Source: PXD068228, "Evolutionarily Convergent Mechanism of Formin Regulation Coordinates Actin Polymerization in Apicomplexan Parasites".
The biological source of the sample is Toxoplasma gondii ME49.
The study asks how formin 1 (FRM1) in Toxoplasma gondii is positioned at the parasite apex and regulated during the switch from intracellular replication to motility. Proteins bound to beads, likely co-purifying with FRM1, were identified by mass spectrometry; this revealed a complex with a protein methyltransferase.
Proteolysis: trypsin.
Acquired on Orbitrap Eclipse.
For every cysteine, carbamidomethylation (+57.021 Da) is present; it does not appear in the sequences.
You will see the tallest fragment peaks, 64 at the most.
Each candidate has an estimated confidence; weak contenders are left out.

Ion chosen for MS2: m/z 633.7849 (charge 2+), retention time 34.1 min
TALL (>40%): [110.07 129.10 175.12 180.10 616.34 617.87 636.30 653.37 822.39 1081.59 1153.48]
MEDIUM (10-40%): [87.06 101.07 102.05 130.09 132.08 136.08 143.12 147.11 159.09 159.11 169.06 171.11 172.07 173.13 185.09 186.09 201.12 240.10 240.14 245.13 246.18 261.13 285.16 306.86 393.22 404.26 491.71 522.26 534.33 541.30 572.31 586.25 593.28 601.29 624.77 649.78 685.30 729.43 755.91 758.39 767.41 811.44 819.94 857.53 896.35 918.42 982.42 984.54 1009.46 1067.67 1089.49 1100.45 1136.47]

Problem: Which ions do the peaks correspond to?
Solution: Imm-N (87.06); Imm-E (102.05); y1-H2O (129.10); y1-NH3 (130.09); a2 (143.12); y1 (147.11); Imm-W (159.09); b2 (171.11); y2 (246.18); b3 (285.16); y3 (393.22); y7(2+) (491.71); y4 (522.26); y5-CH4SO (572.31); precursor-H2O(2+) (624.77); y5 (636.30); y6-CH4SO (758.39); y6 (822.39); y7-CH4SO (918.42); y7 (982.42); y9-CH4SO (1089.49); y9 (1153.48)

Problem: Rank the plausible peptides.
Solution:
* LGNCWNEM(ox)VK	0.99

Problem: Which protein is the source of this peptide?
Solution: poly(ADP-ribose) glycohydrolase (TGME49_280380, A0A125YTH0), residues 219 to 228.

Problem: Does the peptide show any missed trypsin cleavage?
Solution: None.